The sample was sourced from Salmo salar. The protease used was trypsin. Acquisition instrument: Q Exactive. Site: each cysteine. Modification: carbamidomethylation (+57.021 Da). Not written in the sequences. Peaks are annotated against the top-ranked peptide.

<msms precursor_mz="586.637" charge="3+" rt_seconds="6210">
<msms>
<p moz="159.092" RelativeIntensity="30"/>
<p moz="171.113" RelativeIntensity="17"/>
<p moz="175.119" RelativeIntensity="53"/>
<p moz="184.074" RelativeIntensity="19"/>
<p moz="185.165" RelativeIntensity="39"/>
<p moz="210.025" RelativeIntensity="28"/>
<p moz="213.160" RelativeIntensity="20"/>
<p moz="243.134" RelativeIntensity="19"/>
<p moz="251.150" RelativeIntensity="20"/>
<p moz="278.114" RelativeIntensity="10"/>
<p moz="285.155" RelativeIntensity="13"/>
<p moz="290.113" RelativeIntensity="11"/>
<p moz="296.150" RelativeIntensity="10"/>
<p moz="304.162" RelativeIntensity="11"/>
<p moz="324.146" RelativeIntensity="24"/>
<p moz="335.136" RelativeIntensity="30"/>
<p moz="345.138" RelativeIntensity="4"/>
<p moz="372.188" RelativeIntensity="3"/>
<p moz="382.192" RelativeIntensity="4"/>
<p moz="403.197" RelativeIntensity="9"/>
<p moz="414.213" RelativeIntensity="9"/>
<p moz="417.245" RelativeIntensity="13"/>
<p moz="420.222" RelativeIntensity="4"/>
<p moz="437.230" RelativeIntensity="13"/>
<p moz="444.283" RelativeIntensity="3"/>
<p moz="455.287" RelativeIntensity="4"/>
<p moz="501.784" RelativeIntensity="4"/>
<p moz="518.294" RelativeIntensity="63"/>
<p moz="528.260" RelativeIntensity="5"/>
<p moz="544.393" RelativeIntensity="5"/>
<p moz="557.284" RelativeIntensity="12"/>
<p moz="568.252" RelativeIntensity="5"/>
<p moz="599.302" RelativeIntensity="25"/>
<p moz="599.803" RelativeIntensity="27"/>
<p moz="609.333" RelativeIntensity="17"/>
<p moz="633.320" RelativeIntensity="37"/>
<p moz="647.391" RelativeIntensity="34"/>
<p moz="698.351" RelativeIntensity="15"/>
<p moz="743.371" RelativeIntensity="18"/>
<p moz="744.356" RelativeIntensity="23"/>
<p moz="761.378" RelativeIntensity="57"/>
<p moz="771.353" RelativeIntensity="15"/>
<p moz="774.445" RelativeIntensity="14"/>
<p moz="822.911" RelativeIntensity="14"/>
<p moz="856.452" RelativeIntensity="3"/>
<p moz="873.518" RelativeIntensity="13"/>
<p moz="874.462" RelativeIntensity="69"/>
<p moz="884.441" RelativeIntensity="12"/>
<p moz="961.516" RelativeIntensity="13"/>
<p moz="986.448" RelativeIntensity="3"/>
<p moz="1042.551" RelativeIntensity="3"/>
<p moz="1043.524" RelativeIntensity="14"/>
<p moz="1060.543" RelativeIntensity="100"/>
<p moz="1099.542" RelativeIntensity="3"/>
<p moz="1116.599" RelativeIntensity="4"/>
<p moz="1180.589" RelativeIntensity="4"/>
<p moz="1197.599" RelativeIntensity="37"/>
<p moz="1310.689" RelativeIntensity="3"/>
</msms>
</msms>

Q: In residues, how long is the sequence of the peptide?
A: A total of 14 residues.

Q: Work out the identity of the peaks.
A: y1 = 175.119, y2 = 304.162, y3 = 417.245, y4 = 518.294, y5 = 633.320, y6 = 761.378, y7 = 874.462, y8 = 1060.543, y9 = 1197.599, y9 2+ = 599.302, y10 = 1310.689, y13 2+ = 822.911, b2 = 171.113, b3 = 285.155, b7 = 884.441, y6-H2O = 743.371, y6-NH3 = 744.356, y6-H2O 2+ = 372.188, y7-H2O = 856.452, y8-NH3 = 1043.524, int IE = 243.134, int LH = 251.150, int NY = 278.114, int HW-CO = 296.150, int HW = 324.146, int GNY = 335.136, int QDT = 345.138, int YLH = 414.213, int LHW = 437.230, int NYLH = 528.260, imm(W) = 159.092, y9 2+ 13C = 599.803

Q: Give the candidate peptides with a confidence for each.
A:
  LGNYLHWIQDTIER (prob. 99%)

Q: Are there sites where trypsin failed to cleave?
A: There are none.

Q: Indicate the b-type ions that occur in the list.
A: b2, b3 and b7.